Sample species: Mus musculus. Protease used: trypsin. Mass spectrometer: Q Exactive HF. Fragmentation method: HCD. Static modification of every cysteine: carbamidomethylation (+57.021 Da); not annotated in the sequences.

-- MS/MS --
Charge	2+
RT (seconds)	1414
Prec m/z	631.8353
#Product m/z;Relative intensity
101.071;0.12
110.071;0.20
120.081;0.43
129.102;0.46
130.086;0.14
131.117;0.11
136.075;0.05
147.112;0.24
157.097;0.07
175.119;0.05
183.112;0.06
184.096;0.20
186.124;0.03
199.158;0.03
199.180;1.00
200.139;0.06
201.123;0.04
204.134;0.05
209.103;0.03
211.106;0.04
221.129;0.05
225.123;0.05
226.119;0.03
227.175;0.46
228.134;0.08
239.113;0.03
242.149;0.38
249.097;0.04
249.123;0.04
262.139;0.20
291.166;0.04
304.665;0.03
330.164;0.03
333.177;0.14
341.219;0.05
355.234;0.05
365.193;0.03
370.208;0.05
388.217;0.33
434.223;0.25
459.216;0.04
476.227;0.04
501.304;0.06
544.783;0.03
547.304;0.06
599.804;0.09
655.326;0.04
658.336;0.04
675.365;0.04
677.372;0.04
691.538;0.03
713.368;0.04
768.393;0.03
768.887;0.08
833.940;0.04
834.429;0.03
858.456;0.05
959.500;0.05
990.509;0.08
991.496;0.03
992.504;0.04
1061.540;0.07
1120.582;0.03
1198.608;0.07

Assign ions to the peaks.
129.102  a(2)
120.081  imm. F
242.149  y(5)-H2O++
388.217  y(4)
147.112  y(1)
130.086  y(1)-NH3
157.097  b(2)
501.304  y(5)
370.208  y(4)-H2O
959.500  y(8)
204.134  y(2)
858.456  y(7)
291.166  y(3)
544.783  y(9)-H2O++
186.124  y(2)-H2O

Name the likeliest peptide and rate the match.
GVFTK(succ)ELPSGK
Confidence: very strong, 99%

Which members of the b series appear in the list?
b2.

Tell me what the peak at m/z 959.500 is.
m/z 959.500, ion y(8), the last 8 residues (TKELPSGK), charge 1+.

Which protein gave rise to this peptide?
Peroxiredoxin-6 (Prdx6, O08709), residues 205 to 215.

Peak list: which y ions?
y1, y2, y3, y4, y5, y7 and y8.